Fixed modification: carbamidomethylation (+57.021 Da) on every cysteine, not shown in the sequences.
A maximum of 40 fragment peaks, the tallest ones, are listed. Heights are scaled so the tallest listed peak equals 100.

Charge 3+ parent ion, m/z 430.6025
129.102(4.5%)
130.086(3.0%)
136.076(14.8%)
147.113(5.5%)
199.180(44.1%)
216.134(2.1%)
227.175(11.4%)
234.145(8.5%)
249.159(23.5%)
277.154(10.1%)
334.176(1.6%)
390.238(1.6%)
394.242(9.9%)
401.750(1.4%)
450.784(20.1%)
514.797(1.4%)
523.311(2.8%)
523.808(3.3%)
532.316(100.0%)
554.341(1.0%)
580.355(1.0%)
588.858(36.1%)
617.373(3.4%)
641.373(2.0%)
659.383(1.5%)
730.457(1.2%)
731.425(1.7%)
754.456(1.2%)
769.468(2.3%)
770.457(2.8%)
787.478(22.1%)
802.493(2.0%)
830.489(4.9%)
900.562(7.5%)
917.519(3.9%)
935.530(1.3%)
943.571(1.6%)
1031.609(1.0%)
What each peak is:
mz,ion
129.102,y1-H2O
130.086,y1-NH3
136.076,Y immonium
147.113,y1
199.180,a2
216.134,y2-H2O
227.175,b2
234.145,y2
249.159,internal LY-CO
277.154,internal LY
334.176,internal YLG
390.238,b3
394.242,y7++
450.784,y8++
523.311,y9-H2O++
523.808,y9-NH3++
532.316,y9++
588.858,y10++
617.373,y5
730.457,y6
769.468,y7-H2O
770.457,y7-NH3
787.478,y7
900.562,y8
Leading candidate: LLYLGIRQVSK (prob. 99%)
Modified residues: none | Chemical formula: C60H104N16O15 | Calculated mass: 1288.7867 Da | Precursor mass error: -0.8 ppm | Share of listed intensity explained: 93% | Order taken from the database: R7-V9

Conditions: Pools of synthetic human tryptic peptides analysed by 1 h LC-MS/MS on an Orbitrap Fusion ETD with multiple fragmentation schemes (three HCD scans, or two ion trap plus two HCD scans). Precursor fragmentation: HCD. Sample: chemically synthesised peptides.